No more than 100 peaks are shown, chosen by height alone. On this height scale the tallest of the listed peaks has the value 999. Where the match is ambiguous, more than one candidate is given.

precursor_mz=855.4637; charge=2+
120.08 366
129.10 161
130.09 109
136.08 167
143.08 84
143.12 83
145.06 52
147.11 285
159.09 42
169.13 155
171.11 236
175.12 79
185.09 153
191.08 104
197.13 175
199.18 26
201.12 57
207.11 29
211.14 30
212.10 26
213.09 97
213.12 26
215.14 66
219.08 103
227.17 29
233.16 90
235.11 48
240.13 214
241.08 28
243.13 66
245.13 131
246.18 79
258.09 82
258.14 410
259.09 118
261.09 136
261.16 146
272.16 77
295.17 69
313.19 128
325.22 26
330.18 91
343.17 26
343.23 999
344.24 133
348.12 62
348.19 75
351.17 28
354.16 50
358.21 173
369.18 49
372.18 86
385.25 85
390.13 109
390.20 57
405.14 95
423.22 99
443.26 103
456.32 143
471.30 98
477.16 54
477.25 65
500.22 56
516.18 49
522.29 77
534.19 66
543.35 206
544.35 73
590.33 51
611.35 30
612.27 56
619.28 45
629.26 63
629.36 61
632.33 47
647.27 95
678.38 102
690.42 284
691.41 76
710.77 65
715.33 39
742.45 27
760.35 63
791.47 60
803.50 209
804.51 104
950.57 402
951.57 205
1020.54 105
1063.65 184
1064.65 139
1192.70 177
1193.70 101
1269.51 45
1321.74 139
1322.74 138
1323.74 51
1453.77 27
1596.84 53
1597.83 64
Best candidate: IGSMEEIFLFSLPVK (very strong)
Mods: none
Chemical formula: C81H128N16O22S
Calculated mass: 1708.9110 Da
Precursor mass error: +1.1 ppm
Explained intensity: 74%
Protein: Small ribosomal subunit protein uS5 (PTTT1_LOCUS50395, A0A8J9TYP1)
Taxon: Phaeodactylum tricornutum
Precursor neutral mass: 1708.913 Da
Stretches of unproven order: none
Fragment matches:
147.11 y1
246.18 y2
343.23 y3
456.32 y4
543.35 y5
690.42 y6
803.50 y7
950.57 y8
1063.65 y9
1192.70 y10
1321.74 y11
1596.84 y14
171.11 b2
258.14 b3
647.27 b6
760.35 b7
129.10 y1-H2O
130.09 y1-NH3
325.22 y3-H2O
240.13 b3-H2O
500.22 b5-H2O
629.26 b6-H2O
143.12 a2
619.28 a6
145.06 internal GS
169.13 internal PV-CO
191.08 internal SM-CO
197.13 internal PV
201.12 internal SL
207.11 internal FS-CO
211.14 internal LP
215.14 internal EI-CO
219.08 internal SM
233.16 internal IF-CO
235.11 internal FS
241.08 internal EE-H2O
243.13 internal EI
259.09 internal EE
261.09 internal ME
261.16 internal IF
330.18 internal LFS-H2O
348.12 internal SME
348.19 internal LFS
354.16 internal EEI-H2O
372.18 internal EEI
390.13 internal MEE
390.20 internal EIF
405.14 internal GSME
477.16 internal SMEE
120.08 F immonium
344.24 y3 iso1
544.35 y5 iso1
691.41 y6 iso1
804.51 y7 iso1
951.57 y8 iso1
1064.65 y9 iso1
1193.70 y10 iso1
1322.74 y11 iso1
1323.74 y11 iso2
1597.83 y14 iso1

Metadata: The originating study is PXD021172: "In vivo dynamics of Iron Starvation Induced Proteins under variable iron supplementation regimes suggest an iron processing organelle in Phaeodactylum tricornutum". The specimen is from Phaeodactylum tricornutum. Sample details: material: cells. Enzyme: trypsin. The data come from Q Exactive Plus.